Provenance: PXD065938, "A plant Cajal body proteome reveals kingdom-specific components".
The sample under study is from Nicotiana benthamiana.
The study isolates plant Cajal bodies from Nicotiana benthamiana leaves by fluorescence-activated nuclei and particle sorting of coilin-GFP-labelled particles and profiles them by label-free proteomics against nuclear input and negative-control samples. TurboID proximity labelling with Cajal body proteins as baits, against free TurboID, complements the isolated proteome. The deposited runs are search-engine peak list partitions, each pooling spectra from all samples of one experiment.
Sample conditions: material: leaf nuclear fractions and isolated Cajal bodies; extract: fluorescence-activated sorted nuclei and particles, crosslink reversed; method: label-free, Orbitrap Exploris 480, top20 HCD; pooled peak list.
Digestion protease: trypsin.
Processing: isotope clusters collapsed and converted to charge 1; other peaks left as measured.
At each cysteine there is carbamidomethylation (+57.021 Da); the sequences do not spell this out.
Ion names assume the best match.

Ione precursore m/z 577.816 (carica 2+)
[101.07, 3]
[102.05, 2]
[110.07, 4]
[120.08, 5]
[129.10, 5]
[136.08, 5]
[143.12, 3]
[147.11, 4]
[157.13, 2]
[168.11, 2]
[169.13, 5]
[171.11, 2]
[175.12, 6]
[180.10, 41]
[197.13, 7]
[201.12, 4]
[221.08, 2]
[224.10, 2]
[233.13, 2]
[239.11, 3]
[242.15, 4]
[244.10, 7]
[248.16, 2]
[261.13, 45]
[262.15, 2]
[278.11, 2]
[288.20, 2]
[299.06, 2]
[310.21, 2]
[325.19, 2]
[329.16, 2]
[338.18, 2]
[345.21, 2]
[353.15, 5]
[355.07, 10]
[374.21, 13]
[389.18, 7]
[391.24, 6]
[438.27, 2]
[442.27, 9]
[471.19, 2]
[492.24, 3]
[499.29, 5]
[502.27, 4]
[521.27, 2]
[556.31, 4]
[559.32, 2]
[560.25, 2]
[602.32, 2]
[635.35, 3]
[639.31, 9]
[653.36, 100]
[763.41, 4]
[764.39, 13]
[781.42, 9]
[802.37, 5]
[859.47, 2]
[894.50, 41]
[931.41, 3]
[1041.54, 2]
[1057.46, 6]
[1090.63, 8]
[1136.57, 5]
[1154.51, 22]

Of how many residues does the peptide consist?
11 amino acid residues.

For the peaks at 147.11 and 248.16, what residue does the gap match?
They sit 101.05 apart, and that matches threonine (T) (residue mass 101.05).

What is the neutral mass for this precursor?
Mass (neutral) 1153.617 Da, computed as (m/z − 1.00728) × 2.

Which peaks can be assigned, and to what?
y1+ (147.11), y2+ (248.16), y3+ (345.21), y4+ (442.27), y5+ (499.29), y6+ (556.31), y7+ (653.36), y8+ (781.42), y9+ (894.50), y10+ (1041.54), y10++ (521.27), b2+ (261.13), b3+ (374.21), b4+ (502.27), y1-H2O+ (129.10), y7-H2O+ (635.35), y8-H2O+ (763.41), y8-NH3+ (764.39), b2-CH4SO+ (197.13), b3-CH4SO+ (310.21), b4-CH4SO+ (438.27), a2+ (233.13), int. LQ (242.15), int. M(ox)LQ (389.18), imm(Q) (101.07)

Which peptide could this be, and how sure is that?
1. LM(ox)LQPGGPPTK (prob. 99%)